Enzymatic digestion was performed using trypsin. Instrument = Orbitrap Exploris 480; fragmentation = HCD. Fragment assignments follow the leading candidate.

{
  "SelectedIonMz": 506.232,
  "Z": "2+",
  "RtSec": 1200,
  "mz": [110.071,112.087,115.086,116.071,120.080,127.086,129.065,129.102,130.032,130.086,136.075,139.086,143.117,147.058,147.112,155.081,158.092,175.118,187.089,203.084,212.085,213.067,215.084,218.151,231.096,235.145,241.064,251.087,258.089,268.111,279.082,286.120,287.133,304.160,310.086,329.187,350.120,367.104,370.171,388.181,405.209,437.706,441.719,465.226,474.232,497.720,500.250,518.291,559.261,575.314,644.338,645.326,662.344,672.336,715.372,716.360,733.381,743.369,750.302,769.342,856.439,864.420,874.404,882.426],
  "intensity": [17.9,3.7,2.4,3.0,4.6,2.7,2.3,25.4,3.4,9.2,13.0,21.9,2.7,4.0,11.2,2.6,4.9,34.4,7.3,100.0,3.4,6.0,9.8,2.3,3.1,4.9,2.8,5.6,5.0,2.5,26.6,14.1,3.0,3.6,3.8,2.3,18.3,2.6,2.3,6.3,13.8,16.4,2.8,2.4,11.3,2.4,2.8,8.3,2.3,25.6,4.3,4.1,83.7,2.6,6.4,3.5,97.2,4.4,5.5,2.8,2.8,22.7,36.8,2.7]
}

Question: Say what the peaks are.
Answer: 175.118 y1 +R | 304.160 y2 +E | 405.209 y3 +T | 518.291 y4 +L | 575.314 y5 +G | 662.344 y6 +S | 733.381 y7 +A | 864.420 y8 +M | 279.082 b2 +M(ox)M | 350.120 b3 +A | 158.092 y1-NH3 | 287.133 y2-NH3 | 388.181 y3-NH3 | 644.338 y6-H2O | 715.372 y7-H2O | 716.360 y7-NH3 | 215.084 b2-CH4SO | 286.120 b3-CH4SO | 251.087 a2 | 474.232 precursor-CH4SO^2+ | 497.720 precursor-NH3^2+ | 203.084 MA internal | 231.096 TE internal | 112.087 imm. R-NH3

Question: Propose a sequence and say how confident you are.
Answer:
- M(ox)MASGLTER (0.98)

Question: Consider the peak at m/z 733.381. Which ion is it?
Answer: For m/z 733.381, the assignment is y7: the last 7 residues (ASGLTER), charge 1+.